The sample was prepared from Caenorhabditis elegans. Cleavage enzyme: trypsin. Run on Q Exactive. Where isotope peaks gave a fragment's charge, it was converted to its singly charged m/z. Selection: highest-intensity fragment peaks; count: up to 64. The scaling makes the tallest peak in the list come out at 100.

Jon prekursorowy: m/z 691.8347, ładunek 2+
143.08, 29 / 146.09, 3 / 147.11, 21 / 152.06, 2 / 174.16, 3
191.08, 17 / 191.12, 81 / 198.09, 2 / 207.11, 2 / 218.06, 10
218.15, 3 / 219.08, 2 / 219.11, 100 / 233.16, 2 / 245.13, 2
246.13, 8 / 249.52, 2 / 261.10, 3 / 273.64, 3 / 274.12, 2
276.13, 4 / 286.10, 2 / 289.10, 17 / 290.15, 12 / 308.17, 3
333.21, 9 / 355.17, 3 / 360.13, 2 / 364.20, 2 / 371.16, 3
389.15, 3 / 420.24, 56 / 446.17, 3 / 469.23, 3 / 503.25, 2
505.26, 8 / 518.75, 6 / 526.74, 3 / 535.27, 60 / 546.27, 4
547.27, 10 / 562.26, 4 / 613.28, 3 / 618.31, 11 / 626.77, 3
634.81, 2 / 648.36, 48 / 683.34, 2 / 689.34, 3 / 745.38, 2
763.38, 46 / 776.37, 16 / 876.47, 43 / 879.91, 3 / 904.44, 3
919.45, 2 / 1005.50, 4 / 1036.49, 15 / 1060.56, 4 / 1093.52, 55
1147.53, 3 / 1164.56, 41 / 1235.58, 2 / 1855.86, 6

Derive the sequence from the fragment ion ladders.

A precursor at m/z 691.8347 with charge 2+ means a neutral mass of 1381.655 Da.

y series (read from the C-terminus; start 19.018, water plus a proton):
y1 147.11: +128.09 = K
y3 333.21: +186.10 = a gap, perhaps S + V
y4 420.24: +87.03 = S
y5 535.27: +115.03 = a mass that would fit D
y6 648.36: +113.09 = L/I
y7 763.38: +115.02 = D
y8 876.47: +113.09 = L/I
y9 1036.49: +160.02 = C(+57.02)
y10 1093.52: +57.03 = G
y11 1164.56: +71.04 = A
y12 1235.58: +71.02 = A
Gap from the last y ion to MH+: 147.08 = F

b series read N-terminus first; origin at a proton (1.007):
b2 219.11: +218.10 = a gap, perhaps A + F
b3 290.15: +71.04 = A

From these steps alone: FAAGC[Carbamidomethyl]LDL<gap 115.03>S<gap 186.10>K. Leu and Ile weigh the same, so both are written L.

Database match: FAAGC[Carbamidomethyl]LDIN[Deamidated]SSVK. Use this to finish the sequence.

- N[Deamidated]: calculated 115.027, observed 115.03
- SV: calculated 186.100, observed 186.10
Total: 1381.655 Da calculated, 1381.655 Da from the precursor.

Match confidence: confident
Fragment matches: 219.11 (b2) | 191.12 (a2) | 535.27 (y5) | 420.24 (y4) | 1093.52 (y10) | 648.36 (y6) | 763.38 (y7) | 876.47 (y8) | 1164.56 (y11) | 143.08 (internal AA) | 147.11 (y1) | 289.10 (internal AGC[Carbamidomethyl]) | 1036.49 (y9) | 290.15 (b3) | 618.31 (y12 2+) | 218.06 (internal GC[Carbamidomethyl]) | 333.21 (y3) | 246.13 (internal C[Carbamidomethyl]L-CO) | 518.75 (y9 2+) | 446.17 (internal GC[Carbamidomethyl]LD) | 389.15 (internal C[Carbamidomethyl]LD) | 1147.53 (y11-NH3) | 1235.58 (y12) | 360.13 (internal AAGC[Carbamidomethyl]) | 745.38 (y7-H2O) | 274.12 (internal C[Carbamidomethyl]L)